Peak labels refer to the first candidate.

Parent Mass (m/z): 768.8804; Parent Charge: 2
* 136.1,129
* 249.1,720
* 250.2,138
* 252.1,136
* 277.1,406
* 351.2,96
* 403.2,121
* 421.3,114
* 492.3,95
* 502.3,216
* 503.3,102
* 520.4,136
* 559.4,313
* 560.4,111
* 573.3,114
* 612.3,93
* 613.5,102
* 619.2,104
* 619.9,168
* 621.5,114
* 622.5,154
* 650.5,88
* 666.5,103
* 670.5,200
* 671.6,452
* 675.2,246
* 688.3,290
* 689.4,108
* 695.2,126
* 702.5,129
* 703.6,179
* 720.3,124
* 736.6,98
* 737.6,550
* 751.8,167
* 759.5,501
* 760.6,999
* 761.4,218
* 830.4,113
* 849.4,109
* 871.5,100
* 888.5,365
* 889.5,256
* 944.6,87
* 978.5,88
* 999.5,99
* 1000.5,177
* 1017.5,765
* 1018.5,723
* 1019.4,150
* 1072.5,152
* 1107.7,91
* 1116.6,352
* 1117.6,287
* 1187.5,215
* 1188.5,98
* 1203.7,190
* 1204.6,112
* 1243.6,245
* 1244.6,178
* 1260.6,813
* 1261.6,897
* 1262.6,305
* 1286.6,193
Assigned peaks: 559.4: y5, 688.3: y6 +E, 759.5: y7 +A, 888.5: y8 +E, 1017.5: y9 +E, 1116.6: y10 +V, 1203.7: y11 +S, 1260.6: y12 +G, 277.1: b2 +YI, 421.3: b4 +GS, 520.4: b5 +V, 849.4: b8 +EEA, 978.5: b9 +E, 871.5: y8-NH3, 999.5: y9-H2O, 1000.5: y9-NH3, 1243.6: y12-NH3, 403.2: b4-H2O, 502.3: b5-H2O, 249.1: a2, 492.3: a5, 560.4: y5 13C, 689.4: y6 13C, 889.5: y8 13C, 1117.6: y10 13C, 1204.6: y11 13C, 1244.6: y12-NH3 13C
Sequences that fit: {"YIGSVEEAEKNQGL": 0.99}
Modifications: none
Precursor error: -0.3 ppm
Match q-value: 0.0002
Protein: Pre-mRNA-processing factor 17 (CDC40, O60508)
Location: 152-165
Species: Homo sapiens
Neutral mass: 1535.746 Da

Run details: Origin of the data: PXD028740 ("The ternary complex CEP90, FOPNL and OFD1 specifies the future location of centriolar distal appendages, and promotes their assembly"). The material is from Homo sapiens. Experimental condition: strain: HEK293 Flp-In T-REx; material: centrosome-nucleus complexes; extract: streptavidin pull-down (BioID). Cleaved with trypsin. Spectra were recorded on Orbitrap Fusion using CID fragmentation. Fragment tolerance: 0.5 m/z.